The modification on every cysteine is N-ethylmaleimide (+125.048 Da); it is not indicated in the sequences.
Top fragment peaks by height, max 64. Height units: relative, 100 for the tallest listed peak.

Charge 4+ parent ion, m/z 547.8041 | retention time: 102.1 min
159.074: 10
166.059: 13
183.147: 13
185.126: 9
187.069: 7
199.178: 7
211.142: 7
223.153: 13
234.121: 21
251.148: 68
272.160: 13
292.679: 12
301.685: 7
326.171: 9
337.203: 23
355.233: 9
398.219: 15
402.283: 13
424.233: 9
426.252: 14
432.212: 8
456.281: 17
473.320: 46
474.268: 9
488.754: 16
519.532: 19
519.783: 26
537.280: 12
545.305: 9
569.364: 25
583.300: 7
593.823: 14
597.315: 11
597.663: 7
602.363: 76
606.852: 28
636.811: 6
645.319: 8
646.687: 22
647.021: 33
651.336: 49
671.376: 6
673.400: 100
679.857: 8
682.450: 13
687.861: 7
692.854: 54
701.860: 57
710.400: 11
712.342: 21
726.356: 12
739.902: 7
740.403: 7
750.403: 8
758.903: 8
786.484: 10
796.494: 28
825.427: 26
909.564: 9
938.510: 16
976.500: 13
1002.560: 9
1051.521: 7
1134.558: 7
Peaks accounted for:
402.283 → y3
473.320 → y4
602.363 → y5
301.685 → y5++
673.400 → y6
337.203 → y6++
786.484 → y7
1002.560 → y9
606.852 → y11++
671.376 → y12++
739.902 → y13++
597.663 → y16+++
646.687 → y17+++
519.532 → y18++++
251.148 → b2
398.219 → b3
597.315 → b5
710.400 → b6
424.233 → b7++
976.500 → b8
488.754 → b8++
326.171 → b8+++
537.280 → b9++
593.823 → b10++
651.336 → b11++
701.860 → b12++
292.679 → y5-H2O++
692.854 → b12-H2O++
223.153 → a2
519.783 → y18++++ 13C
647.021 → y17+++ 13C
740.403 → y13++ 13C
Peptide: LHFAQLHEPIDTLAEAVRK
How sure: 0.99
Mods: none
Chemical formula: C99H158N28O28
Calculated monoisotopic mass: 2187.1800 Da
Precursor error: +3.3 ppm
Matched intensity: 68%
Bonds covered: 15 of 18
Neutral mass: 2187.187 Da
Order not fixed by the main ion series: A4-Q5, V17-K19

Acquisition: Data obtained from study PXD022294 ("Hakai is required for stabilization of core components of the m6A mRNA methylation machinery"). Biological source: Drosophila melanogaster. Sample conditions: strain: S2R+; material: cells; silac mix: Hakai knockdown (heavy) vs lacZ control knockdown (light), forward. The proteins were cleaved with trypsin. Precursors were fragmented using HCD; instrument: Q Exactive Plus.